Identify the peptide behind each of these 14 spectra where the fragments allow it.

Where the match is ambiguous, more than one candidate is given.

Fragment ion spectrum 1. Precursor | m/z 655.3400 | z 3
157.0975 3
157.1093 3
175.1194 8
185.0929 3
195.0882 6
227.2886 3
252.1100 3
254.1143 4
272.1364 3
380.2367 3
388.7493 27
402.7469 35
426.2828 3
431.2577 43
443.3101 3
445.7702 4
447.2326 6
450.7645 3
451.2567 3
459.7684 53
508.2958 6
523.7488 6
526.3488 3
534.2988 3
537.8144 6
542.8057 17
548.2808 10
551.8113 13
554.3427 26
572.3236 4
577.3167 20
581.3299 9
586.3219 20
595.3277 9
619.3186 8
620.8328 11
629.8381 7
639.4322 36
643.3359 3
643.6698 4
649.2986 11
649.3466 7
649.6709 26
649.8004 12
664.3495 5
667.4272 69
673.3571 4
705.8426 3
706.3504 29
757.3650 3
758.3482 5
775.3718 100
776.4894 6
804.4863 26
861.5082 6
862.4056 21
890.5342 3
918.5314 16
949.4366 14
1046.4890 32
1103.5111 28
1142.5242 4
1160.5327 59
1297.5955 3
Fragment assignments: nothing assigned
Interpretation: none found

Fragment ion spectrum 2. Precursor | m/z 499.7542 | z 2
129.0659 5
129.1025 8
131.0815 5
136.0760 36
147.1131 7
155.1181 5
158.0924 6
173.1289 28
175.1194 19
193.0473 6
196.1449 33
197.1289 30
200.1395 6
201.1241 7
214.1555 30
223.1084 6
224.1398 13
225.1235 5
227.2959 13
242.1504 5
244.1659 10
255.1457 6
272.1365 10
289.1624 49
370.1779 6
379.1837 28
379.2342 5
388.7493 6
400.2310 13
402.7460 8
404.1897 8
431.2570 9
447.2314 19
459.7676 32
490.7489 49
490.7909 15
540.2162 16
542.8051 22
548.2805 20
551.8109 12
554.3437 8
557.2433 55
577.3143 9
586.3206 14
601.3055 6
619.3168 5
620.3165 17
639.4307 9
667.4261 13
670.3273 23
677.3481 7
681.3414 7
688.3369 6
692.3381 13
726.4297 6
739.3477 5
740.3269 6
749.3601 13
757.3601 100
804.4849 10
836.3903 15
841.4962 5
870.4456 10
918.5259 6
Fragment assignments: {"175.1194": "y1", "289.1624": "y2", "404.1897": "y3", "557.2433": "y4", "670.3273": "y5", "757.3601": "y6", "379.1837": "y6 2+", "870.4456": "y7", "242.1504": "b2", "158.0924": "y1-NH3", "272.1365": "y2-NH3", "540.2162": "y4-NH3", "739.3477": "y6-H2O", "740.3269": "y6-NH3", "370.1779": "y6-H2O 2+", "224.1398": "b2-H2O", "225.1235": "b2-NH3", "577.3143": "b5-H2O", "692.3381": "b6-H2O", "214.1555": "a2", "490.7489": "precursor-H2O 2+", "173.1289": "internal LS-CO", "201.1241": "internal LS"}
Interpretation: QLSIH(ox)DNR (moderate, 75%); else other (very low, 25%)

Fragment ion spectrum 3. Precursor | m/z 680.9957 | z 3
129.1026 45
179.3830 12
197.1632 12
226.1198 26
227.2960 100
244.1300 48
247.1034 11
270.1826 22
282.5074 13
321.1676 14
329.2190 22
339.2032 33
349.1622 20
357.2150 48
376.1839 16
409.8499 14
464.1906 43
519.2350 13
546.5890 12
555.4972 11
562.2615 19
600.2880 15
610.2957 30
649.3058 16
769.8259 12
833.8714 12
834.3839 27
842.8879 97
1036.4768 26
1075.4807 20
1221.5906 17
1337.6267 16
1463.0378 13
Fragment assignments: {"376.1839": "y3", "610.2957": "y5", "1036.4768": "y9", "1221.5906": "y11", "842.8879": "y16 2+", "562.2615": "y16 3+", "244.1300": "b2", "357.2150": "b3", "129.1026": "y1-H2O", "834.3839": "y16-NH3 2+", "226.1198": "b2-H2O", "339.2032": "b3-H2O", "329.2190": "a3", "349.1622": "internal PHN", "464.1906": "internal PHND"}
Interpretation: DKLPGGHN(deam)GKPEAEPHNDK (high, 90%)

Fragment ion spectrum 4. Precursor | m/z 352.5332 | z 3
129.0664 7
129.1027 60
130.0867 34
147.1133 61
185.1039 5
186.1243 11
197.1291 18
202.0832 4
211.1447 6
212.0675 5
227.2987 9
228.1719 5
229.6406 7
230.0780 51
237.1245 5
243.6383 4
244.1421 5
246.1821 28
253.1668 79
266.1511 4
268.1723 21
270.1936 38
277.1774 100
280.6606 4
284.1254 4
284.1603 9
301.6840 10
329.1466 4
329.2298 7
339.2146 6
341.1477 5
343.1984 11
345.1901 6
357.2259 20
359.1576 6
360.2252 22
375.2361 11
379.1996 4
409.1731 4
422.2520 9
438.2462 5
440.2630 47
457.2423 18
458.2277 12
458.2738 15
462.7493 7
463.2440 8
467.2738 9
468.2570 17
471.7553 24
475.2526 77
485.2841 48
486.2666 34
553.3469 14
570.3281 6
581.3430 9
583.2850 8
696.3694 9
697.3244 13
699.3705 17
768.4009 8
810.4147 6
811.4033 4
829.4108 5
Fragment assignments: {"147.1133": "y1", "246.1821": "y2", "360.2252": "y3", "475.2526": "y4", "699.3705": "y6", "471.7553": "y8 2+", "270.1936": "b2", "357.2259": "b3", "468.2570": "b4", "581.3430": "b5", "696.3694": "b6", "810.4147": "b7", "129.1027": "y1-H2O", "130.0867": "y1-NH3", "228.1719": "y2-H2O", "343.1984": "y3-NH3", "457.2423": "y4-H2O", "458.2277": "y4-NH3", "570.3281": "y5-H2O", "462.7493": "y8-H2O 2+", "463.2440": "y8-NH3 2+", "253.1668": "b2-NH3", "339.2146": "b3-H2O", "329.2298": "a3", "440.2630": "a4", "553.3469": "a5", "202.0832": "internal DN-CO", "230.0780": "internal DN", "244.1421": "internal RS", "329.1466": "internal DNV"}
Interpretation: LRSE(-h2o)IDNVK (low, 55%); else LRS(-h2o)EIDNVK (very low, 15%); else other (very low, 30%)
The site of the modification is ambiguous.

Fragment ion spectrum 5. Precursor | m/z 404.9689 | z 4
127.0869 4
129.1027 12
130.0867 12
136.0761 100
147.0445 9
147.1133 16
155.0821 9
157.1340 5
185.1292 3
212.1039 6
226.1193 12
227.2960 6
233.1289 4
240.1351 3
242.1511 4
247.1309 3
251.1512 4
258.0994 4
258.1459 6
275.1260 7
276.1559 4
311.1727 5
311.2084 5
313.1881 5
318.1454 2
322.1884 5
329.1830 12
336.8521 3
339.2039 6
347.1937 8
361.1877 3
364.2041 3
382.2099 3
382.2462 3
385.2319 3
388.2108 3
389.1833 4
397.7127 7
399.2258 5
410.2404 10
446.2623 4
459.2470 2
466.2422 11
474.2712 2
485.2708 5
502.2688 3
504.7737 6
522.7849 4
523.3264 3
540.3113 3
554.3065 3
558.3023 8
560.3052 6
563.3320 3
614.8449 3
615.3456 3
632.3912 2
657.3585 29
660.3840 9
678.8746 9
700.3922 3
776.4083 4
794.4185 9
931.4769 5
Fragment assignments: {"147.1133": "y1", "276.1559": "y2", "347.1937": "y3", "446.2623": "y4", "560.3052": "y5", "657.3585": "y6", "329.1830": "y6 2+", "794.4185": "y7", "397.7127": "y7 2+", "931.4769": "y8", "466.2422": "y8 2+", "522.7849": "y9 2+", "558.3023": "y10 2+", "614.8449": "y11 2+", "678.8746": "y13 2+", "485.2708": "y14 3+", "364.2041": "y14 4+", "318.1454": "b3", "389.1833": "b4", "502.2688": "b5", "129.1027": "y1-H2O", "130.0867": "y1-NH3", "258.1459": "y2-H2O", "776.4083": "y7-H2O", "233.1289": "a2", "361.1877": "a4", "474.2712": "a5", "127.0869": "internal PG-CO", "155.0821": "internal PG", "157.1340": "internal AI-CO", "185.1292": "internal AI", "212.1039": "internal PN", "226.1193": "internal PGA", "242.1511": "internal GAI", "247.1309": "internal HH-CO", "251.1512": "internal IH", "275.1260": "internal HH", "311.1727": "internal PNV", "313.1881": "internal GAIA", "322.1884": "internal AIH", "339.2039": "internal PGAI", "382.2099": "internal PNVA", "388.2108": "internal IHH", "410.2404": "internal PGAIA", "459.2470": "internal AIHH", "523.3264": "internal PGAIAI", "136.0761": "imm. Y", "615.3456": "y11 2+ iso1"}
Interpretation: YPGAIAIHHPNVAEK (very high, 99%)

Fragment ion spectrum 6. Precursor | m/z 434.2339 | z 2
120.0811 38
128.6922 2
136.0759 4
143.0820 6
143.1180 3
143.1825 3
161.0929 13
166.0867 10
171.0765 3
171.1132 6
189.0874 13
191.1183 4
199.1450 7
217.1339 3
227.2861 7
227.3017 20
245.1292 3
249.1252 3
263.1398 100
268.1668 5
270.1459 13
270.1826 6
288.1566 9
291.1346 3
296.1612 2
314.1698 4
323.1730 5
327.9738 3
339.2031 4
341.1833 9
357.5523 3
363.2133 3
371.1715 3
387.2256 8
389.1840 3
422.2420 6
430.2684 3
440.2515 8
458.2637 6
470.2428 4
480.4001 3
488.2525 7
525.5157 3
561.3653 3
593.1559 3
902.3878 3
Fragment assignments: {"166.0867": "y1", "263.1398": "y2", "189.0874": "b2", "288.1566": "b3", "387.2256": "b4", "458.2637": "b5", "245.1292": "y2-H2O", "171.0765": "b2-H2O", "270.1459": "b3-H2O", "440.2515": "b5-H2O", "161.0929": "a2", "430.2684": "a5", "143.1180": "internal VA-CO", "171.1132": "internal VA", "199.1450": "internal VV", "270.1826": "internal VVA", "120.0811": "imm. F"}
Interpretation: TSVVAFPF (very high, 99%)

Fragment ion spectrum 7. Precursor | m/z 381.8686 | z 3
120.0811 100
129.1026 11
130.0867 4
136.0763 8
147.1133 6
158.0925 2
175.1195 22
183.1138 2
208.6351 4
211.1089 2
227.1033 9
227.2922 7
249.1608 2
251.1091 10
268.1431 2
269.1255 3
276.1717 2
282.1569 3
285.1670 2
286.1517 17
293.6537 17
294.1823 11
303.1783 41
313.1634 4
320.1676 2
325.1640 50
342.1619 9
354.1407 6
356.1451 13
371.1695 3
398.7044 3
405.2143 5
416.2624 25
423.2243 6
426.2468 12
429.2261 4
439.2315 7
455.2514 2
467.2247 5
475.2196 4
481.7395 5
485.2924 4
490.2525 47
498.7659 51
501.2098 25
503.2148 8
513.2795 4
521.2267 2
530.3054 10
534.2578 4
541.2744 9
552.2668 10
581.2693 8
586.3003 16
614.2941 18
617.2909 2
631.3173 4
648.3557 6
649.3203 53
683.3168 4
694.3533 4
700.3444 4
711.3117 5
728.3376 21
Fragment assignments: nothing assigned
Interpretation: unidentified

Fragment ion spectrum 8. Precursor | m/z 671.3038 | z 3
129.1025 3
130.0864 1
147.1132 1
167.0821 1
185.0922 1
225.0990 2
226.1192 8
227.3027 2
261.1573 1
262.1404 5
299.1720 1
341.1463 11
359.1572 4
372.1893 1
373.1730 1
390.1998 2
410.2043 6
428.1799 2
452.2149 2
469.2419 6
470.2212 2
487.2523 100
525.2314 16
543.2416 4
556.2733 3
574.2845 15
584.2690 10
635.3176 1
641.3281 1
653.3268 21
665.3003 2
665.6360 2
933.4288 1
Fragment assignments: {"147.1132": "y1", "261.1573": "y2", "574.2845": "y5", "129.1025": "y1-H2O", "130.0864": "y1-NH3", "556.2733": "y5-H2O", "665.3003": "precursor-H2O 3+", "665.6360": "precursor-NH3 3+"}
Interpretation: GTAYEGWIN(deam)GTTGEDPTNK (low, 40%); else GTAYEGWINGTTGEDPTNK picked at isotope +1 (very low, 20%); else SSLISYVC(mmts)SPEPEPESNK (very low, 15%); else other (very low, 25%)

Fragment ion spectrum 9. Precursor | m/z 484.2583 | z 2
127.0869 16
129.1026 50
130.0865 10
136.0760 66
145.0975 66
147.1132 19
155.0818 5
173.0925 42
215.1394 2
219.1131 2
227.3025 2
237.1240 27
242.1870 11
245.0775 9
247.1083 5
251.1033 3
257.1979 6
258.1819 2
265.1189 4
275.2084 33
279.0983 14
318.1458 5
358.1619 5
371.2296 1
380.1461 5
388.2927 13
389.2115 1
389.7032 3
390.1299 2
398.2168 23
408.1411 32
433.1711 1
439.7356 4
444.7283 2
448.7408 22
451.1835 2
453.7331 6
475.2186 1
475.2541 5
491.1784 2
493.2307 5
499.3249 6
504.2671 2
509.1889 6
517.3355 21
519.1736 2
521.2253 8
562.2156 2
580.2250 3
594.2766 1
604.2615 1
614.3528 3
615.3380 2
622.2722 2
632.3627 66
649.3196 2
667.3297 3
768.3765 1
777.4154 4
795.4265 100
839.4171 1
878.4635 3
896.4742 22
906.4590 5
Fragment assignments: {"147.1132": "y1", "275.2084": "y2", "388.2927": "y3", "517.3355": "y4", "632.3627": "y5", "795.4265": "y6", "398.2168": "y6 2+", "896.4742": "y7", "448.7408": "y7 2+", "173.0925": "b2", "451.1835": "b4", "580.2250": "b5", "129.1026": "y1-H2O", "130.0865": "y1-NH3", "257.1979": "y2-H2O", "258.1819": "y2-NH3", "499.3249": "y4-H2O", "614.3528": "y5-H2O", "615.3380": "y5-NH3", "777.4154": "y6-H2O", "389.2115": "y6-H2O 2+", "389.7032": "y6-NH3 2+", "878.4635": "y7-H2O", "439.7356": "y7-H2O 2+", "155.0818": "b2-H2O", "318.1458": "b3-H2O", "433.1711": "b4-H2O", "562.2156": "b5-H2O", "145.0975": "a2", "475.2541": "precursor-H2O 2+", "237.1240": "internal TY-CO", "242.1870": "internal IK", "245.0775": "internal DE", "247.1083": "internal TY-H2O", "251.1033": "internal YD-CO", "265.1189": "internal TY", "279.0983": "internal YD", "358.1619": "internal DEI", "371.2296": "internal EIK", "380.1461": "internal TYD", "390.1299": "internal YDE-H2O", "408.1411": "internal YDE", "509.1889": "internal TYDE", "521.2253": "internal YDEI", "136.0760": "imm. Y"}
Interpretation: ATYDEIKK (very high, 99%)

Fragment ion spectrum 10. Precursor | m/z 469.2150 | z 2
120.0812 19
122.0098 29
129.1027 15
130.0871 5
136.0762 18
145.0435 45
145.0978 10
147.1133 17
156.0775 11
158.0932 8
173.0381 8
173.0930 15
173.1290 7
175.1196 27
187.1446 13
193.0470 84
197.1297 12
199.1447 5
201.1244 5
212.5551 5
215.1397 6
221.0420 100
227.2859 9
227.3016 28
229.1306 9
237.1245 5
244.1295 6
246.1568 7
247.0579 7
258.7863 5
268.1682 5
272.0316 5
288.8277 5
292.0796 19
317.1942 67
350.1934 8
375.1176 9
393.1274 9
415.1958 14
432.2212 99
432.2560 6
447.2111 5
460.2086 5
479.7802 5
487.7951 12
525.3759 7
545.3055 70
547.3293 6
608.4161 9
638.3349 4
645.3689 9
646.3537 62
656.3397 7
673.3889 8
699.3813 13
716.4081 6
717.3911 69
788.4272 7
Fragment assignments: {"175.1196": "y1", "246.1568": "y2", "317.1942": "y3", "432.2212": "y4", "545.3055": "y5", "646.3537": "y6", "717.3911": "y7", "788.4272": "y8", "221.0420": "b2", "292.0796": "b3", "393.1274": "b4", "158.0932": "y1-NH3", "229.1306": "y2-NH3", "415.1958": "y4-NH3", "699.3813": "y7-H2O", "350.1934": "y7-H2O 2+", "375.1176": "b4-H2O", "122.0098": "a1", "193.0470": "a2", "460.2086": "precursor-H2O 2+", "145.0978": "internal AT-CO", "173.0930": "internal AT", "187.1446": "internal TL-CO", "197.1297": "internal TL-H2O", "215.1397": "internal TL", "244.1295": "internal AAT"}
Interpretation: C(mmts)AATLN(deam)AAR (very high, 99%)

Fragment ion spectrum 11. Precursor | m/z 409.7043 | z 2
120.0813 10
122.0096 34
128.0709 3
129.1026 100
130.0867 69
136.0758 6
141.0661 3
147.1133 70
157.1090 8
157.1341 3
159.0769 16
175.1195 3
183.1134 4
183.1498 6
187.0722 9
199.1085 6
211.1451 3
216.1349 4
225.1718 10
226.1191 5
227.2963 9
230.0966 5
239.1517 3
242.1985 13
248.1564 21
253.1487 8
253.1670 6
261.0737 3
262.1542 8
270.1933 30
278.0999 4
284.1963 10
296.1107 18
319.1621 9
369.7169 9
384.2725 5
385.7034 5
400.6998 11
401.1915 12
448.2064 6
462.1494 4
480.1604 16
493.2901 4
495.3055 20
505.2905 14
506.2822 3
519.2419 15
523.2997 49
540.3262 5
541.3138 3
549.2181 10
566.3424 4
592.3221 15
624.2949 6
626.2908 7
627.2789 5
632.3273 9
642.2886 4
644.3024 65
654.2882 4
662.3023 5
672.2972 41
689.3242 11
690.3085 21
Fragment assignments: nothing assigned
Interpretation: no peptide assigned

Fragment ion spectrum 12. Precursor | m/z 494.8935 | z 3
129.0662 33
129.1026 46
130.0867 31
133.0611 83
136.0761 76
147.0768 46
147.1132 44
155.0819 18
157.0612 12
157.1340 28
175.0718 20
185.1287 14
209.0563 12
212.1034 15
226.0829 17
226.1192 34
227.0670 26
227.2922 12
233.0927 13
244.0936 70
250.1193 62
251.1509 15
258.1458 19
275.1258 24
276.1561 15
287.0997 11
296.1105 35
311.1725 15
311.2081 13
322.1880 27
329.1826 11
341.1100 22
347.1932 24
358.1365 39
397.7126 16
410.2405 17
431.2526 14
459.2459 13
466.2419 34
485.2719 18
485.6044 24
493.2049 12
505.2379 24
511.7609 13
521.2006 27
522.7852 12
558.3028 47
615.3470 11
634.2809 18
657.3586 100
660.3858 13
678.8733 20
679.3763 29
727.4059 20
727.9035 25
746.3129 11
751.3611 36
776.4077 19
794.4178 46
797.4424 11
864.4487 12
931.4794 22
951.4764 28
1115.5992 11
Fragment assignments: {"147.1132": "y1", "296.1105": "y2", "751.3611": "y6", "864.4487": "y7", "951.4764": "y8", "511.7609": "y9 2+", "175.0718": "b2", "129.1026": "y1-H2O", "130.0867": "y1-NH3", "157.0612": "b2-H2O", "147.0768": "a2"}
Interpretation: SSGNDASIALRN(deam)C(mmts)K (high, 95%)

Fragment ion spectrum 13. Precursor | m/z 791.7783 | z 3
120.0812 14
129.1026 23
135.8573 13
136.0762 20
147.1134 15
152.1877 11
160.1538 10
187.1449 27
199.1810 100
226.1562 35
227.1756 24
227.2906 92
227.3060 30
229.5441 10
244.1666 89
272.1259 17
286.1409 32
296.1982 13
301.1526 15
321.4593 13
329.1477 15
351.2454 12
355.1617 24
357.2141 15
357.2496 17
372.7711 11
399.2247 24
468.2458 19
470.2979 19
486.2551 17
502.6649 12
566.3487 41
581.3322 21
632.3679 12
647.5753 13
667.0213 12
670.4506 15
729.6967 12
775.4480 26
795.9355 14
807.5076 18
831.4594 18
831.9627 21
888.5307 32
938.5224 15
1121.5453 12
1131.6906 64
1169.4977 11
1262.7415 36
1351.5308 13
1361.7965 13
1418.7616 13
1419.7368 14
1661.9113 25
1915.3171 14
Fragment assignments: {"147.1134": "y1", "244.1666": "y2", "357.2496": "y3", "670.4506": "y6", "807.5076": "y7", "1131.6906": "y10", "566.3487": "y10 2+", "1262.7415": "y11", "1361.7965": "y12", "795.9355": "y15 2+", "1661.9113": "y16", "831.4594": "y16 2+", "938.5224": "y18 2+", "227.1756": "b2", "399.2247": "b4", "129.1026": "y1-H2O", "226.1562": "y2-H2O", "581.3322": "b6-H2O", "199.1810": "a2", "272.1259": "internal GDV", "286.1409": "internal LGD", "329.1477": "internal N(deam)GGV", "831.9627": "y16 2+ iso1"}
Interpretation: LLGDVTIAN(deam)GGVMPNIHSLLLPK (high, 95%)

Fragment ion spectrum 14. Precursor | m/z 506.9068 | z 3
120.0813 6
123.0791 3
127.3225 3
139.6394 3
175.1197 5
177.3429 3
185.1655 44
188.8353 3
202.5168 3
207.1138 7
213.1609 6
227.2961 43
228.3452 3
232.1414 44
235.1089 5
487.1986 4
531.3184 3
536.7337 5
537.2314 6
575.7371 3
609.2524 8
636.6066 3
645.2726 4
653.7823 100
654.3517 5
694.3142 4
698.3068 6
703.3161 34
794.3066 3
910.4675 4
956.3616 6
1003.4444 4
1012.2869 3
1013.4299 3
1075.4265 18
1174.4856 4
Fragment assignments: {"175.1197": "y1", "232.1414": "y2", "609.2524": "y5", "487.1986": "y9 2+", "536.7337": "y10 2+", "653.7823": "y12 2+", "703.3161": "y13 2+", "213.1609": "b2", "910.4675": "b9", "956.3616": "y9-NH3", "645.2726": "y12-NH3 2+", "694.3142": "y13-H2O 2+", "185.1655": "a2", "207.1138": "internal SF-CO", "235.1089": "internal SF", "120.0813": "imm. F", "537.2314": "y10 2+ iso1"}
Interpretation: IVSFVGGIDLC(mmts)DGR and a sodium ion in place of a proton (+21.982 Da), position not fixed by the fragments (moderate, 80%); else IVSFVGGLDLC(mmts)DGR, carrying a sodium ion in place of a proton (+21.982 Da) at an undetermined site (very low, 10%)
Leucine and isoleucine cannot be told apart here.

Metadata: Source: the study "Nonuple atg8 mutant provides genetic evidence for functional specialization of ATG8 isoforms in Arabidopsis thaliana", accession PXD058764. Origin (species): Arabidopsis thaliana. The sample: strain: Col-0; material: seedlings, 7-day-old; extract: streptavidin pull-down of biotinylated proteins, on-bead trypsin digest. Digested with trypsin. The spectra come from Orbitrap Exploris 480, and fragmentation was by HCD.